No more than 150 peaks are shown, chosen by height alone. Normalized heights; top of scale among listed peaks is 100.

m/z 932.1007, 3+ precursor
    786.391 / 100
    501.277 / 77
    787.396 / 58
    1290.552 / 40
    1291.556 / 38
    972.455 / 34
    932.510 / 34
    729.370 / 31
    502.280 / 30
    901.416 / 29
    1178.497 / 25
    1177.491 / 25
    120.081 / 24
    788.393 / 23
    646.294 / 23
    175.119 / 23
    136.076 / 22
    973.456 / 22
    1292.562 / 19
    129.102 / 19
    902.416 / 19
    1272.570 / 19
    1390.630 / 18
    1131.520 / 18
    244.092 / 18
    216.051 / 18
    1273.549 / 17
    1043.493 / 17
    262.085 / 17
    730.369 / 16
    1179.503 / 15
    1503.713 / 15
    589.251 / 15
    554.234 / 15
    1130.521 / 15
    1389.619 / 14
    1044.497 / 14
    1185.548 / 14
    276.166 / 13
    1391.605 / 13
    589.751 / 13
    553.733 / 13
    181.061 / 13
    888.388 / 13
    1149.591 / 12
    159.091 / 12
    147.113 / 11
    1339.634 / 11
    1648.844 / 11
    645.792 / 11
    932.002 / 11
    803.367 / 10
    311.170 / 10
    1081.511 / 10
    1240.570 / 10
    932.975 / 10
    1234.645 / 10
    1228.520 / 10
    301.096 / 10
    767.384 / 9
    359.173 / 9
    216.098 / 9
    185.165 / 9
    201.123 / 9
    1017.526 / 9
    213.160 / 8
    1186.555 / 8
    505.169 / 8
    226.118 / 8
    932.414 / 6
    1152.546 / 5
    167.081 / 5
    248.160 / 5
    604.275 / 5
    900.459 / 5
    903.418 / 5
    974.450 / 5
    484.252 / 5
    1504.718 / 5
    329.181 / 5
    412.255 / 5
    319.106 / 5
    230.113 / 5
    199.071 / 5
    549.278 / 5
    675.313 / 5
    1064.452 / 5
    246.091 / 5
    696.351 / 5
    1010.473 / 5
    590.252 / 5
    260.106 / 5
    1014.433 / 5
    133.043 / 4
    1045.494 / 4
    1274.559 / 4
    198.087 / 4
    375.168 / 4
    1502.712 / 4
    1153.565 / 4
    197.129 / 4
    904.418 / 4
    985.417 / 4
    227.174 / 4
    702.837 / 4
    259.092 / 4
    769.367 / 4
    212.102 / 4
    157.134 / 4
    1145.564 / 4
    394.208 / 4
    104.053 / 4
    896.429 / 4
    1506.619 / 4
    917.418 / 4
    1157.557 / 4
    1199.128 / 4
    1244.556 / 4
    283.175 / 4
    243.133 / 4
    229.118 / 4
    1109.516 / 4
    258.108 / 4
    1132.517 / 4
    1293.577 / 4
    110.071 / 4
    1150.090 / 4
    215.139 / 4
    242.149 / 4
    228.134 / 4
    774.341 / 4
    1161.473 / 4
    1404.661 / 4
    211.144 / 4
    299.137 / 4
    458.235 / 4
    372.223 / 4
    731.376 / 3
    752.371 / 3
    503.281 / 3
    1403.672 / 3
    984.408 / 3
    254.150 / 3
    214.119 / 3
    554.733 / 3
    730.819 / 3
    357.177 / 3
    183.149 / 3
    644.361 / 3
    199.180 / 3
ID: DRPFEENPSISPSWAANEAFIM[+15.9949]NR [highly likely, 90%]
Precursor error: -0.5 ppm
Intensity explained: 11%
Backbone bonds with an ion: 12 of 23
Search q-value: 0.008
Order taken from the database: D1-E6, P8-I10, P12-W14, I21-N23
Fragment matches: 104.053 Imm-M, 120.081 Imm-F, 159.091 Imm-W, 175.119 y1, 549.278 y4, 696.351 y5, 767.384 y6, 774.341 b6, 888.388 b7, 896.429 y7, 1010.473 y8, 1081.511 y9, 1131.520 y20-NH3++, 1152.546 y10, 1157.557 a10, 1185.548 b10, 1186.555 b10 iso1, 1244.556 b22-H2O++, 1272.570 b11
Apparently also in the isolation window: NMITGAAQM[+15.9949]DGAILVC[+57.0215]SAADGPMPQTR, charge 3, m/z 931.43; its peaks: 246.091 b2, 276.166 y2, 359.173 b3, 501.277 y4, 729.370 y6, 786.391 y7, 901.416 y8, 972.455 y9, 1043.493 y10, 1130.521 y11, 1177.491 b12, 1290.552 y12, 1389.619 y13, 1403.672 b14, 1502.712 y14

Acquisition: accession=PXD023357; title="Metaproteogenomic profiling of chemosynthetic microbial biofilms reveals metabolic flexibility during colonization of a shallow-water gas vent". Conditions of this sample: organism: microbial mat metagenome (Epsilon- and Gammaproteobacteria); material: filamentous microbial biofilm; setting: shallow-water marine gas vent, about 3 m depth; extract: total protein, Laemmli buffer and urea, in-gel trypsin digest; method: label-free nanoLC-MS/MS, C18, Q Exactive HF, data-dependent acquisition. Digested with trypsin.